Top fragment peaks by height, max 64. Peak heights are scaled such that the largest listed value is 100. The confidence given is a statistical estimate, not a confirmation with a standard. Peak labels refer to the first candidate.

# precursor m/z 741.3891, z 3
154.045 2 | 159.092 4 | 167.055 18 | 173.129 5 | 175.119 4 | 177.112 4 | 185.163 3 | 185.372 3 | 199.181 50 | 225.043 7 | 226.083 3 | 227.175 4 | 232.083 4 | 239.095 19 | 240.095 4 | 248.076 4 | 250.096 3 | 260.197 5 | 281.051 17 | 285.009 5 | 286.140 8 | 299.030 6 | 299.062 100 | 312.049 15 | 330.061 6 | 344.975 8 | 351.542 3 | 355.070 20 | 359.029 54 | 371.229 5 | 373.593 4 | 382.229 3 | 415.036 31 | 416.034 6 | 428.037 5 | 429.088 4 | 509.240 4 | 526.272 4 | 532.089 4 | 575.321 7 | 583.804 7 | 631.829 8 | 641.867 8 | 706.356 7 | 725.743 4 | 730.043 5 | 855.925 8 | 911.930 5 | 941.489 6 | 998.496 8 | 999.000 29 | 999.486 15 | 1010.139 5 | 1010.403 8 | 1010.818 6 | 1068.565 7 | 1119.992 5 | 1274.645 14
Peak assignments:
159.092 W immonium
199.181 a2
227.175 b2
260.197 y2
371.229 y3-H2O
575.321 y4
706.356 y11++
855.925 y14++
998.496 y17++
1274.645 b12
Interpretation: LLDGLIADHPDNPYLWELK
Est. probability: 0.90
Other possibilities: none found
Mods: none; Elemental formula: C104H156N24O30; Theoretical neutral mass: 2221.1419 Da; Precursor error: +1.6 ppm; Cleavages seen: 6 of 18; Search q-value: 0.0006; Measured neutral mass: 2221.145 Da; Stretches of unproven order: D3-L5, I6-D8, H9-N12, P13-L15, W16-E17, L18-K19

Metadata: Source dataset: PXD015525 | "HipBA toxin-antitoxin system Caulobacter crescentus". Sample source (organism): Caulobacter vibrioides NA1000. Proteolysis: trypsin. Instrument: Q Exactive, HCD.